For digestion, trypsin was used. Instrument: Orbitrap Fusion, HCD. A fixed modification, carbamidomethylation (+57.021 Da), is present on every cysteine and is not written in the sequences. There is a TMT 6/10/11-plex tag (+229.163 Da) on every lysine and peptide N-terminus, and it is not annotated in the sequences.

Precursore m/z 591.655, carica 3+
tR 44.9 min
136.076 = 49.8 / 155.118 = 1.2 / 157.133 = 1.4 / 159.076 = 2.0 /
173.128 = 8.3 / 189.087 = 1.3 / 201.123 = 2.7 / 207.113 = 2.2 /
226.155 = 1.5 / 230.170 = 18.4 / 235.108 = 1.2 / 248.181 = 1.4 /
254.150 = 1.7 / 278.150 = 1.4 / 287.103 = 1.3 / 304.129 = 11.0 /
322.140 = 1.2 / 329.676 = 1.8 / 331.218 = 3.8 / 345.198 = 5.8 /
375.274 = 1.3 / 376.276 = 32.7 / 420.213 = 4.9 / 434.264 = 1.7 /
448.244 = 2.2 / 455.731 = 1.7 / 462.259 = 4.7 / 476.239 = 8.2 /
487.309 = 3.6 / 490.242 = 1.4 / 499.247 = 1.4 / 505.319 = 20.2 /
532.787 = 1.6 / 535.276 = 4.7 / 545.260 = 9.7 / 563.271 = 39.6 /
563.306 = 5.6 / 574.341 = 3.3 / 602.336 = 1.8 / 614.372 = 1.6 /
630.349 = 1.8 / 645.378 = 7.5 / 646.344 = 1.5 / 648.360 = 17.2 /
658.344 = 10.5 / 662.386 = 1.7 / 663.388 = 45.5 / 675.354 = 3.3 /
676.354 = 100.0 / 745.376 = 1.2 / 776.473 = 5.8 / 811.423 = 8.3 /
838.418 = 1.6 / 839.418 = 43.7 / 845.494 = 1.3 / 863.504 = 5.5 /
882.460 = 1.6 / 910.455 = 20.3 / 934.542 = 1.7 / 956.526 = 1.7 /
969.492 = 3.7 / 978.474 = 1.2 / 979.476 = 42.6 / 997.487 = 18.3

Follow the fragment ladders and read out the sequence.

The precursor has m/z 591.655 and charge 3+, which gives a neutral mass of 1771.943 Da.

y series, read from the C-terminus, beginning at water plus a proton (19.018):
y1 376.276: +357.258 = K(+229.16)
y2 505.319: +129.043 = E
y4 663.388: +158.069 = maybe A + S, or G + T; order not shown
y5 776.473: +113.085 = L/I
y6 863.504: +87.031 = S
y7 934.542: +71.038 = A
End of the y ladder to MH+: 838.41 = residues left unassigned

b ladder as read from the N-terminus, with a proton (1.007) as the base:
b1 345.198: +344.191 = D with the terminal +229.16
b2 476.239: +131.041 = M
b3 563.271: +87.032 = S
b4 676.354: +113.083 = L/I
b5 839.418: +163.064 = Y
b6 910.455: +71.037 = A
b7 997.487: +87.032 = S

So far the sequence reads DMSLYASL[158.069]EK, with masses in place of the unread parts. Any L could be I.

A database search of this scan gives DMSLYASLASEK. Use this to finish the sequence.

AS accounts for the 158.069 gap (calc. 158.069).
Its calculated mass is 1771.943 Da, and the precursor gives 1771.943.

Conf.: very high, 99%
Fragment annotation:
ion	m/z
Y immonium	136.076
int AS	159.076
int SL-CO	173.128
int SL	201.123
int YA-CO	207.113
tag ion	230.170
int YA	235.108
int YAS-H2O	304.129
int YAS	322.140
b1	345.198
y1	376.276
a2	448.244
b2	476.239
y2-H2O	487.309
y2	505.319
a3	535.276
b3-H2O	545.260
b3	563.271
y3-H2O	574.341
y4-H2O	645.378
a4	648.360
b4-H2O	658.344
y4	663.388
b4	676.354
y5	776.473
a5	811.423
b5	839.418
y6-H2O	845.494
y6	863.504
a6	882.460
b6	910.455
y7	934.542
a7	969.492
b7-H2O	979.476
b7	997.487